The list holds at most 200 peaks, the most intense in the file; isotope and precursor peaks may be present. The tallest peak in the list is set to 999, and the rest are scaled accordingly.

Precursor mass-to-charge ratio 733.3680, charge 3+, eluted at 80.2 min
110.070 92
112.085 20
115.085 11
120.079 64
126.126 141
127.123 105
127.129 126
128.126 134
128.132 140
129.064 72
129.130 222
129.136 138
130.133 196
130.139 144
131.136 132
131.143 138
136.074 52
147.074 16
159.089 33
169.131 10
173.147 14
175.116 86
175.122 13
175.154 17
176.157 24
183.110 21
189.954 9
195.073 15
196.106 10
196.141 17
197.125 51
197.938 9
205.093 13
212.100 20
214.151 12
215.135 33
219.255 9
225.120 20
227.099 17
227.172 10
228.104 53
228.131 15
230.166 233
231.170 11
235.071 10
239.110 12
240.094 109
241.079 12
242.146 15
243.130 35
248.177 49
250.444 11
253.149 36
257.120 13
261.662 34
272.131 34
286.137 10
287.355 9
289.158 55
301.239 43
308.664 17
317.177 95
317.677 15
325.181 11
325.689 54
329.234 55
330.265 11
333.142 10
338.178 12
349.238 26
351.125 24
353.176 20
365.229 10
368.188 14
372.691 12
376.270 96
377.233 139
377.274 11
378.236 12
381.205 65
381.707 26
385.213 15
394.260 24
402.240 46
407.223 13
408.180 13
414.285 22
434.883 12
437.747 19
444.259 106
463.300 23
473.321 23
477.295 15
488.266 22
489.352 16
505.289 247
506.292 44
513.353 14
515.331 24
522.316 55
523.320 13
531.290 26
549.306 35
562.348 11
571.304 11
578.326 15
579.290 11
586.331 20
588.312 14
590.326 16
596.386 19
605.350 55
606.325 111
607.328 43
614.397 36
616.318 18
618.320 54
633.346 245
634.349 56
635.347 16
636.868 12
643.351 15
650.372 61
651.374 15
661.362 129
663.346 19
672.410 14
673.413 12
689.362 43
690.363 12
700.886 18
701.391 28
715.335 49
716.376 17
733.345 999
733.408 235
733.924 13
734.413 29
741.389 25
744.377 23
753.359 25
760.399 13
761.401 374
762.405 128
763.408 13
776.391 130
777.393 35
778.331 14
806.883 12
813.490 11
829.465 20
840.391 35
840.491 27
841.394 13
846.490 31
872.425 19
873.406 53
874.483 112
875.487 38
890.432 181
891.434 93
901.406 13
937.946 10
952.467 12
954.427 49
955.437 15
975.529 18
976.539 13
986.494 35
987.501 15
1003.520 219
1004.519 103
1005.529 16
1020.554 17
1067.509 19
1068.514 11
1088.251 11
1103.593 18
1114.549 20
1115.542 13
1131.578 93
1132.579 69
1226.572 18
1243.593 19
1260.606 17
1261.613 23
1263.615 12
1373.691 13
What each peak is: 175.116 -> y1+ +R | 289.158 -> y2+ +N | 402.240 -> y3+ +I | 549.306 -> y4+ +F | 606.325 -> y5+ +G | 753.359 -> y6+ +M(+15.99) | 840.391 -> y7+ +S | 954.427 -> y8+ +N | 1067.509 -> y9+ +L | 377.233 -> b1+ +(+229.16)-F | 505.289 -> b2+ +Q | 633.346 -> b3+ +Q | 761.401 -> b4+ +Q | 874.483 -> b5+ +L | 1003.520 -> b6+ +E | 1131.578 -> b7+ +Q | 272.131 -> y2-NH3+ | 385.213 -> y3-NH3+ | 689.362 -> y6-CH4SO+ | 776.391 -> y7-CH4SO+ | 890.432 -> y8-CH4SO+ | 1260.606 -> y11-CH4SO+ | 1373.691 -> y12-CH4SO+ | 488.266 -> b2-NH3+ | 616.318 -> b3-NH3+ | 744.377 -> b4-NH3+ | 986.494 -> b6-NH3+ | 1114.549 -> b7-NH3+ | 349.238 -> a1+ | 477.295 -> a2+ | 605.350 -> a3+ | 733.408 -> a4+ | 846.490 -> a5+ | 975.529 -> a6+ | 1103.593 -> a7+ | 112.085 -> Imm-R-NH3 | 120.079 -> Imm-F | 230.166 -> cleaved tag | 126.126 -> tag reporter | 127.123 -> tag reporter | 127.129 -> tag reporter | 128.126 -> tag reporter | 128.132 -> tag reporter | 129.130 -> tag reporter | 129.136 -> tag reporter | 130.133 -> tag reporter | 130.139 -> tag reporter | 131.136 -> tag reporter | 131.143 -> tag reporter | 231.170 -> cleaved tag 13C | 378.236 -> b1+ 13C | 506.292 -> b2+ 13C | 607.328 -> y5+ 13C | 634.349 -> b3+ 13C | 690.363 -> y6-CH4SO+ 13C | 734.413 -> a4+ 13C | 762.405 -> b4+ 13C | 763.408 -> b4+ 13C2 | 777.393 -> y7-CH4SO+ 13C | 841.394 -> y7+ 13C | 875.487 -> b5+ 13C | 891.434 -> y8-CH4SO+ 13C | 955.437 -> y8+ 13C | 976.539 -> a6+ 13C | 987.501 -> b6-NH3+ 13C | 1004.519 -> b6+ 13C | 1005.529 -> b6+ 13C2 | 1068.514 -> y9+ 13C | 1132.579 -> b7+ 13C | 1261.613 -> y11-CH4SO+ 13C
Call: (+229.16)-FQQQLEQLNSM(+15.99)GFINR, 99%
Molecular formula: C93[13C]4H153N26[15N]O29S
Theoretical neutral mass: 2197.1153 Da
Cleavages seen: 15 of 15
From protein: Ubiquilin-4 (Ubqln4, Q99NB8)
Species: Mus musculus
Order not shown by the fragments: none

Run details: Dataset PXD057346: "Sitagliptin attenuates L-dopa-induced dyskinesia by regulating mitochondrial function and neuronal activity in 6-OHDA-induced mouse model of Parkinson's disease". The sample under study is from Mus musculus. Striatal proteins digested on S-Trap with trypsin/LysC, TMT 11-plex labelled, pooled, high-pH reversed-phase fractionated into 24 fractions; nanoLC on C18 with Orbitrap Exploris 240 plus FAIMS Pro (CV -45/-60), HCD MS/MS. The sample: run type: fraction series; material: striatum; mixed conditions: vehicle + L-dopa and sitagliptin + L-dopa; fraction: fraction 11. Protein digestion was performed with trypsin. The instrument in this experiment was Orbitrap Exploris 240; ions were fragmented by HCD.